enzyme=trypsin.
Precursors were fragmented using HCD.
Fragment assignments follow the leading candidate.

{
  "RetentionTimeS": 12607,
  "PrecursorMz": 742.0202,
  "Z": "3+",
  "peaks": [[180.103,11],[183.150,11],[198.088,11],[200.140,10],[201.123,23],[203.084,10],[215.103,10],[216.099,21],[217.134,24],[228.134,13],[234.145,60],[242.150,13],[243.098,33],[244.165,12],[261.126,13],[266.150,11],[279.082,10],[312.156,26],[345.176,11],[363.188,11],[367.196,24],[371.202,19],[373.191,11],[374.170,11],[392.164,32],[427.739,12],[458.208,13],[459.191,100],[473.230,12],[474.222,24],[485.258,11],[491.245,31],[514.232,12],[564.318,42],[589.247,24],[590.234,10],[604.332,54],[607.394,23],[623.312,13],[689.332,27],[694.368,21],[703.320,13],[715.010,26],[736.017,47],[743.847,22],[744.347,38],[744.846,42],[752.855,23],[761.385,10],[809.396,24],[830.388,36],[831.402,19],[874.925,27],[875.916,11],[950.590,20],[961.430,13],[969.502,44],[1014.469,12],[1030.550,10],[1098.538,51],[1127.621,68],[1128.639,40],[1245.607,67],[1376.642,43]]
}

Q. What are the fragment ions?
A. 234.145: y_2, 363.188: y_3, 491.245: y_4, 604.332: y_5, 371.202: y_6^2, 427.739: y_7^2, 969.502: y_8, 485.258: y_8^2, 1098.538: y_9, 1245.607: y_10, 623.312: y_10^2, 1376.642: y_11, 752.855: y_12^2, 809.396: y_13^2, 874.925: y_14^2, 216.099: b_2, 345.176: y_3-H2O, 473.230: y_4-H2O, 474.222: y_4-NH3, 743.847: y_12-H2O^2, 744.347: y_12-NH3^2, 198.088: b_2-H2O, 312.156: b_3-NH3, 458.208: b_4-H2O, 459.191: b_4-NH3, 589.247: b_5-H2O, 590.234: b_5-NH3, 703.320: b_6-NH3, 830.388: b_7-H2O, 961.430: b_8-H2O, 736.017: p-H2O^3, 201.123: internal SL, 242.150: internal LQ, 261.126: internal LM(ox), 279.082: internal M(ox)M, 373.191: internal MLQ, 744.846: y_12-NH3^2 iso1

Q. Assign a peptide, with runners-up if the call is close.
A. QSLM(ox)MLQMFEDLHIQESK
Est. probability: 0.99
Close rivals: -

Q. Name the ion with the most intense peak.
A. For m/z 459.191, the assignment is b_4-NH3: the first 4 residues (QSLM), charge 1+ after loss of ammonia.

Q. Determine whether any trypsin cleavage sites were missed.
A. No missed cleavages.

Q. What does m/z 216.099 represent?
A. Ion: b_2. m/z: 216.099. Corresponds to the first 2 residues (QS), charge 1+.

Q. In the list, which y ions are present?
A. y2, y3, y4, y5, y6, y7, y8, y9, y10, y11, y12, y13 and y14.